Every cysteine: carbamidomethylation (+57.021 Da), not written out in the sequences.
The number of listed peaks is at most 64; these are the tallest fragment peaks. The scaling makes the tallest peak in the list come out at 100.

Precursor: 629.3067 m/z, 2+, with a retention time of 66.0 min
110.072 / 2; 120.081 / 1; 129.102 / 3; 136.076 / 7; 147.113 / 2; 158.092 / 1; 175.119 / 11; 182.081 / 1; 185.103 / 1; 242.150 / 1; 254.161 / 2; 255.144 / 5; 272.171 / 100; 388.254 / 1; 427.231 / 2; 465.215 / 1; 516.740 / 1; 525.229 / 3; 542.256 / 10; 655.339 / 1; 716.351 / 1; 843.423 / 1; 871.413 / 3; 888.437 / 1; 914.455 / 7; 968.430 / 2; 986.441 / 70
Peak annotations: 158.092 [y1-NH3], 175.119 [y1], 185.103 [b1], 254.161 [y2-H2O], 255.144 [y2-NH3], 272.171 [y2], 427.231 [b3], 525.229 [b4-NH3], 542.256 [b4], 655.339 [b5], 716.351 [y6], 843.423 [a7], 871.413 [b7], 968.430 [b8-H2O], 986.441 [b8]
Possible identities:
1. [+27.9949]-RLEDISEDPR | fairly high
Mods: formylation on the N-terminus
Molecular formula: C51H84N16O21
Precursor mass error: -0.7 ppm
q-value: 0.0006
From protein: Sodium/glucose cotransporter 2 (Slc5a2, Q923I7)
Residues: 637-646
Protein's organism: Mus musculus
Measured neutral mass: 1256.599 Da
Order taken from the database: L2-E3, S6-E7

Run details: Sample organism: Mus musculus. Sample details: genotype: wild type; material: kidney; extract: integral membrane fraction (carbonate-extracted); time: adult. The peptides come from proteins digested with trypsin.